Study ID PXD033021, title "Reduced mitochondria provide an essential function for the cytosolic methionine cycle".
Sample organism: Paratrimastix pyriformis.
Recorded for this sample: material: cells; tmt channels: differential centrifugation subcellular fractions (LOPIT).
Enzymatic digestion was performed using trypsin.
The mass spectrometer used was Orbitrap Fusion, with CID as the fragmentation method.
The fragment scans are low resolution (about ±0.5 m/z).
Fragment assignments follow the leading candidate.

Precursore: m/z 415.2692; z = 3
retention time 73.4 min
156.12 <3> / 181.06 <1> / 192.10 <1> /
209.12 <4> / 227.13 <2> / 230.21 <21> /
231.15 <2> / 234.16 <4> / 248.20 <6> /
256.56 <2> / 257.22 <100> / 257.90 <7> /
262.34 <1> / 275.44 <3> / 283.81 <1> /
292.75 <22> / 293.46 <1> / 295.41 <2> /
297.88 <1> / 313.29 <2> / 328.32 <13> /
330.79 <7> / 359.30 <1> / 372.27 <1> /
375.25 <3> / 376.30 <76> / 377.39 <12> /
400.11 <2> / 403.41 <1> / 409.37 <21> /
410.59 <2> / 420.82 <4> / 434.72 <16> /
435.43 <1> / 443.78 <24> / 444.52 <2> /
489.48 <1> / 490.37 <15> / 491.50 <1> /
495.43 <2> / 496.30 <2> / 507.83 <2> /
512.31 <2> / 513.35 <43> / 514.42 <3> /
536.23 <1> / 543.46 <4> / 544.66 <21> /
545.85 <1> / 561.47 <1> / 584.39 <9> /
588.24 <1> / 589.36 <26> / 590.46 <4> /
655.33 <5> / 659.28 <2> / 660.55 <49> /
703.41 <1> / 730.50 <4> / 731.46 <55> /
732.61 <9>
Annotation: 257.22 y2++, 292.75 y3++, 328.32 y4++, 330.79 b4++, 376.30 y1, 377.39 y1 isotope, 409.37 prec-H2O+++, 434.72 b6++ or y6++, 490.37 b2, 491.50 b2 isotope, 513.35 y2, 514.42 y2 isotope, 584.39 y3, 589.36 b3, 590.46 b3 isotope, 655.33 y4, 660.55 b4, 731.46 b5, 732.61 b5 isotope
Putative peptide: (+229.16)-FLVAAHK(+229.16), 0.99
Elemental formula: C54[13C]8H100N12[15N]2O12 | Theoretical neutral mass: 1242.7854 Da | Share of listed intensity explained: 76% | Backbone bonds with an ion: 5 of 6 | Protein match: 97 kDa heat shock protein (PAPYR_1497, A0ABQ8UTH8) | Precursor neutral mass: 1242.786 Da | Stretches of unproven order: F1-L2